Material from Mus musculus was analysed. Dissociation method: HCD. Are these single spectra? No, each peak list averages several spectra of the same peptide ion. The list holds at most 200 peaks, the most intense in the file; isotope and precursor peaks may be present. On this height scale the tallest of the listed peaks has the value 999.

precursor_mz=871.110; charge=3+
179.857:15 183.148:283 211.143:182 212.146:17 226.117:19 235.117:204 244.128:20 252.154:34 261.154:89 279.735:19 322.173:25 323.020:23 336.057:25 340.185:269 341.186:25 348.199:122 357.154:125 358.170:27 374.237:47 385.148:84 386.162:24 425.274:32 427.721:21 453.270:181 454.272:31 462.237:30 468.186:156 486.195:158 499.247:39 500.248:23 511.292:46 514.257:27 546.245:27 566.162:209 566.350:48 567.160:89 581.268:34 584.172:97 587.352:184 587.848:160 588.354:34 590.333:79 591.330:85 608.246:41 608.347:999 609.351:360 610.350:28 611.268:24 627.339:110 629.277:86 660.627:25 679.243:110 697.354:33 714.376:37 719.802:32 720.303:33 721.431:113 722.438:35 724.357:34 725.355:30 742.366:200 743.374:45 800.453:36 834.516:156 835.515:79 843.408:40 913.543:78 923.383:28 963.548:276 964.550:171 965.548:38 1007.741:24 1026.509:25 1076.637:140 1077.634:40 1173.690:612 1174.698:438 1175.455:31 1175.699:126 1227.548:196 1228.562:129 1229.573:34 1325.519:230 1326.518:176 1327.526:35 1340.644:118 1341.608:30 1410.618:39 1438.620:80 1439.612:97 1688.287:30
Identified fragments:
y2	261.154
y3	374.237
y4	511.292
y5	608.347
y6	721.431
y7	834.516
y8	963.548
y9	1076.637
y10	1173.690
y10++	587.352
b3	336.057
b5	584.172
b12	1325.519
b13	1438.620
b13++	719.802
y2-NH3	244.128
y5-NH3	591.330
b4-H3PO4	385.148
b5-H3PO4	486.195
b5-H2O	566.162
b6-H2O	679.243
b12-H3PO4	1227.548
b13-H3PO4	1340.644
a13	1410.618
int IP-CO	183.148
int IP	211.143
int PH	235.117
int PIE-H2O	322.173
int PIE	340.185
int IPH	348.199
int PSSN	386.162
int IPIE	453.270
int PHIN	462.237
int PSSNI	499.247
int PIELI	566.350
int IP M+1	212.146
int PIE M+1	341.186
int IPIE M+1	454.272
int PSSNI M+1	500.248
b5-H2O M+1	567.160
y10++ M+1	587.848
y10++ M+2	588.354
y5 M+1	609.351
y5 M+2	610.350
b13++ M+1	720.303
y6 M+1	722.438
y7 M+1	835.515
y8 M+1	964.550
y8 M+2	965.548
y9 M+1	1077.634
y10 M+1	1174.698
y10 M+2	1175.699
b12-H3PO4 M+1	1228.562
b12-H3PO4 M+2	1229.573
b12 M+1	1326.518
b12 M+2	1327.526
b13 M+1	1439.612
Candidates, best first:
* Q[-17.0265]GS[+79.9663]FTIDKPSSNIPIELIPHINK (95%)
Molecular formula: C115H184N29O38P; Matched intensity: 83%; Order taken from the database: Q1-S3, F4-T5, I6-N12, N22-K23